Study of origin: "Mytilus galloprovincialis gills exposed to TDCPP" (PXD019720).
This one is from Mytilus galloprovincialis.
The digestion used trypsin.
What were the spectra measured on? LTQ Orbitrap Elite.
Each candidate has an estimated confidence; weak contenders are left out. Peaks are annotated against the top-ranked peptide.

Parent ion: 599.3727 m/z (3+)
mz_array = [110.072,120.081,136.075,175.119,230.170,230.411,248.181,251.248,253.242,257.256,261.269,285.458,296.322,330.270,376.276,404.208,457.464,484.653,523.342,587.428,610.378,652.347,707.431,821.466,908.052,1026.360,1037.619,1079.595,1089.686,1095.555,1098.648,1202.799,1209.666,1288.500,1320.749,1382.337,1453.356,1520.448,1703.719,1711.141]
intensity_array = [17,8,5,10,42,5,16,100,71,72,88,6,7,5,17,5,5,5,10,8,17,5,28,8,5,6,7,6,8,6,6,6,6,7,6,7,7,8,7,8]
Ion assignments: 376.276 = y1, 523.342 = y2, 610.378 = y3, 707.431 = y4, 821.466 = y5, 1209.666 = y8, 587.428 = b1, 1089.686 = b5, 120.081 = imm. F, 230.170 = cleaved tag
First choice: (tmt)-K(tmt)FIQNPSFK(tmt) (0.99)
Modified residues: a TMT 6/10/11-plex tag on the N-terminus, a TMT 6/10/11-plex tag on K1 and a TMT 6/10/11-plex tag on K9; Formula: C77[13C]12H141N16[15N]3O19; Calculated mass: 1795.0965 Da; Mass error: -0.1 ppm; Bonds covered: 6 of 8; From protein: Endonuclease/exonuclease/phosphatase domain-containing protein (MGAL_10B017030, A0A8B6C964); Position in protein: 650-658; Species: Mytilus galloprovincialis; Order not shown by the fragments: F2-Q4